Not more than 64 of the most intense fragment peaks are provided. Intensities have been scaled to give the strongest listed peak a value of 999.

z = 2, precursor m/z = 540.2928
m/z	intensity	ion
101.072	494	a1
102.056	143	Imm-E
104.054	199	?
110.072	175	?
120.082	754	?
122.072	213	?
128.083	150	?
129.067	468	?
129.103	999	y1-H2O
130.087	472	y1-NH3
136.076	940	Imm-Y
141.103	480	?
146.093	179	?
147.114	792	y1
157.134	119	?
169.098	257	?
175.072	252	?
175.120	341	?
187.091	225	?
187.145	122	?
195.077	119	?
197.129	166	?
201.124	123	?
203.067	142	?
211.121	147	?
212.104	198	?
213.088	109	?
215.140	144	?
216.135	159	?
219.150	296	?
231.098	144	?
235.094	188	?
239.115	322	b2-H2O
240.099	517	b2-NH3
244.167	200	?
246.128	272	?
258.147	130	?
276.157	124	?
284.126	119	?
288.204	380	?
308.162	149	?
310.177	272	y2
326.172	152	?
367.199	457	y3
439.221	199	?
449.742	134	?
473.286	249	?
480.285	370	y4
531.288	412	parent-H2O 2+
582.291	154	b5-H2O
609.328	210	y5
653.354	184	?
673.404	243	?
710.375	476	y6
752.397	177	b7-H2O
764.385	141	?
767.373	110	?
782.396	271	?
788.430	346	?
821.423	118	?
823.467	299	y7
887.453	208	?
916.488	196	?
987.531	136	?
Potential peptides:
  QQLTELGYK (confidence 99%)
Modified residues: none
Molecular formula: C48H78N12O16
Bonds covered: 7 of 8
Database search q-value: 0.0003
Protein match: SEC14 cytosolic factor (SEC14, P46250)
Order taken from the database: none

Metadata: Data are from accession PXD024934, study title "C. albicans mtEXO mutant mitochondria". This one is from Candida albicans. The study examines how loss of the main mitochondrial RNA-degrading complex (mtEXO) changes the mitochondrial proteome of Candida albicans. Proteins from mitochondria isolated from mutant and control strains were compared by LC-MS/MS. Sample conditions: material: isolated mitochondria; extract: FASP trypsin digest. Digestion was done with trypsin. For these measurements the instrument was LTQ Orbitrap Elite and fragmentation was done by HCD.